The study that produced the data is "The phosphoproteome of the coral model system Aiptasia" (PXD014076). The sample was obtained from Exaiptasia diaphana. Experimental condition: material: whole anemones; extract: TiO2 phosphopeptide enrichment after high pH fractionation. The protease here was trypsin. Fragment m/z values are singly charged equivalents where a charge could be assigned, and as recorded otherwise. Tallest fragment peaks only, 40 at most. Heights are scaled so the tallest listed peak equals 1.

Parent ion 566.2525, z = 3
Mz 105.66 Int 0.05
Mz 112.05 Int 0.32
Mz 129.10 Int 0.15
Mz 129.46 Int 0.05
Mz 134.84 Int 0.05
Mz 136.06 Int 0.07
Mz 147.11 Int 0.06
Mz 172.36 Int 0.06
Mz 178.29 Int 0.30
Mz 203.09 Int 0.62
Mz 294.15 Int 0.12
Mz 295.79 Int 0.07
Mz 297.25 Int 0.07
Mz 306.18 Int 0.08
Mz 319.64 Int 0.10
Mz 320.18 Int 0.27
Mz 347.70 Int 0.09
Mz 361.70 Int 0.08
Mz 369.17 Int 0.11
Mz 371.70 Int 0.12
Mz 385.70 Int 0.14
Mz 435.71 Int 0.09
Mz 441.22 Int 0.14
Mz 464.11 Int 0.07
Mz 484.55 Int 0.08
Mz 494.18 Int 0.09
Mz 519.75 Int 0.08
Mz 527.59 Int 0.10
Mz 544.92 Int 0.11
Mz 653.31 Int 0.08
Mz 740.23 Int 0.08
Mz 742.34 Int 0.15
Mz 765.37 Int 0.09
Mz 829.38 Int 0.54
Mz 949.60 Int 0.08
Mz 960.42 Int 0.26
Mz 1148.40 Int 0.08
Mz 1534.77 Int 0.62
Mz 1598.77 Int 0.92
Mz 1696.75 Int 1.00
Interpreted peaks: y_1 +K at 147.11; y_2 +M(ox) at 294.15; y_3 +F at 441.22; y_6 +SVD at 742.34; y_7 +S at 829.38; y_8 +M at 960.42; b_5++ at 319.64; b_6++ +V at 369.17; y_1-H2O at 129.10; b_6-H3PO4++ at 320.18; b_7-H3PO4++ at 385.70; b_12-H3PO4++ at 653.31; precursor-CH4SO+++ at 544.92; precursor at 1696.75
Leading candidate: RGS(ph)KEVMSSVDFM(ox)K
Est. probability: 99%
Runners-up: none in contention
Modified residues: phosphorylation on S3 and oxidation on M13
Chemical formula: C67H114N19O26PS2
Precursor error: -0.3 ppm
Bonds covered: 7 of 13
Source protein: EF-hand domain-containing protein (A0A913YMN2)
Species: Exaiptasia diaphana
Neutral mass: 1695.736 Da
Residues whose order the peaks leave open: R1-E5, S9-D11